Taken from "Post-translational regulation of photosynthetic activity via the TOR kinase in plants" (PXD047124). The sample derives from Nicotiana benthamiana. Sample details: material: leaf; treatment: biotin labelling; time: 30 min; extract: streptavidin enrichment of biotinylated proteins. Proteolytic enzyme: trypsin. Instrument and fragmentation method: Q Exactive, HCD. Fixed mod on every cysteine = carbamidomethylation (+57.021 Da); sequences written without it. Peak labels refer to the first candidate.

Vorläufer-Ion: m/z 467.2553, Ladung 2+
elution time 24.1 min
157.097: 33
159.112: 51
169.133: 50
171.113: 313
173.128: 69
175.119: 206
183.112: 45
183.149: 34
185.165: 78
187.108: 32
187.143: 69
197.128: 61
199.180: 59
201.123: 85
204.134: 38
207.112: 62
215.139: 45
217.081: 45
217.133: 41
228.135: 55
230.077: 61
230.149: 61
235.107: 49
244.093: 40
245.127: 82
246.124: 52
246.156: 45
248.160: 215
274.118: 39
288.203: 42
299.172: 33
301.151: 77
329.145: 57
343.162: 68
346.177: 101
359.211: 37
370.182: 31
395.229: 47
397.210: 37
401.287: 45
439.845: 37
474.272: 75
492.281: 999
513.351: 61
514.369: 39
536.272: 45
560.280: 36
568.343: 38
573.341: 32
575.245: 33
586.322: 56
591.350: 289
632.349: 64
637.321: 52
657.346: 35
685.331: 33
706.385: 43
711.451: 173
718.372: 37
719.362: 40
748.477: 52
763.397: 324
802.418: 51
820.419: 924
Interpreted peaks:
y2 248.160
y3 395.229
y4 492.281
y5 591.350
y7 763.397
y8 820.419
b2 171.113
b3 228.135
b4 343.162
y2-H2O 230.149
y4-H2O 474.272
y5-H2O 573.341
internal-VP-CO 169.133
internal-VP 197.128
internal-PF-CO 217.133
internal-GGD 230.077
internal-PF 245.127
internal-GGDV 329.145
internal-PFT 346.177
Best candidate: LGGDVPFTK (99%)
Mods: none; Error: -0.7 ppm; Cleavages seen: 7 of 8; Neutral mass: 932.496 Da; Order not fixed by the main ion series: T8-K9